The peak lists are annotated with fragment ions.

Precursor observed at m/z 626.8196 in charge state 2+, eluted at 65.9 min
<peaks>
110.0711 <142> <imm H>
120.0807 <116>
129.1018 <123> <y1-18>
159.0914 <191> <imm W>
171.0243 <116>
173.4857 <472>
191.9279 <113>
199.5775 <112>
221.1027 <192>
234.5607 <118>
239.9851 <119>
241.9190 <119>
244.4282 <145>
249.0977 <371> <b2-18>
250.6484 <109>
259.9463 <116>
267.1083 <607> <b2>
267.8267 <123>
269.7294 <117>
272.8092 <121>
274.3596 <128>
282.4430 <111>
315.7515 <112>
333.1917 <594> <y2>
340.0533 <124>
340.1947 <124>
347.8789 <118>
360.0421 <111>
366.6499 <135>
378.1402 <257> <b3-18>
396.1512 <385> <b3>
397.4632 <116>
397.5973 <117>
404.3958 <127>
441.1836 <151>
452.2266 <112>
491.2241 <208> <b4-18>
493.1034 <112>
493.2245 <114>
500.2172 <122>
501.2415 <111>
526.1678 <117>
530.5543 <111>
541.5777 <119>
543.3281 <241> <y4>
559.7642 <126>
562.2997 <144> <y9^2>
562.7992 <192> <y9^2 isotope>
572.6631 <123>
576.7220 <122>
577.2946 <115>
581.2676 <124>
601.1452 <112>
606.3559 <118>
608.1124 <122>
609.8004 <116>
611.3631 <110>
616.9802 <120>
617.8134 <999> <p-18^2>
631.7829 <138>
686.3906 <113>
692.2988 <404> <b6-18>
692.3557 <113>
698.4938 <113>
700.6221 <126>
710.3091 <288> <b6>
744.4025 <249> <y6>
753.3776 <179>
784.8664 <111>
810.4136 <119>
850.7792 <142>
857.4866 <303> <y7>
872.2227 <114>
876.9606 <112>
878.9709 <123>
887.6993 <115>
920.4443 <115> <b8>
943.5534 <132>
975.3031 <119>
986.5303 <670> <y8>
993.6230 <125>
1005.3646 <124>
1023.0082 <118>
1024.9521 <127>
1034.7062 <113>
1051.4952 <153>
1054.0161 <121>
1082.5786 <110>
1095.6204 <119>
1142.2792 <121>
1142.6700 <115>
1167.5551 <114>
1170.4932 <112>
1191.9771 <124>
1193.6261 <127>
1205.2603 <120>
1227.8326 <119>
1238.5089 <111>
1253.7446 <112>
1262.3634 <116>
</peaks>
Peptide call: EHELSNPIWK 0.99
Calculated mass: 1251.6248 Da; Explained intensity: 39%; Cleavages seen: 6 of 9; Source protein: glutamate synthase (ferredoxin) (CHLRE_12g514050v5, A0A2K3D3L7); Measured neutral mass: 1251.625 Da; Order not shown by the fragments: S5-N6, P7-I8, W9-K10

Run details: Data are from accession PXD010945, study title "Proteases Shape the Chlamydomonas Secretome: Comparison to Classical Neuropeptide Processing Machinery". The specimen is from Chlamydomonas reinhardtii. The sample: material: soluble secretome of mating gametes; extract: SDS-PAGE gel slice, tryptic digest. Proteins were proteolysed with trypsin. Mass spectrometer: Orbitrap Fusion.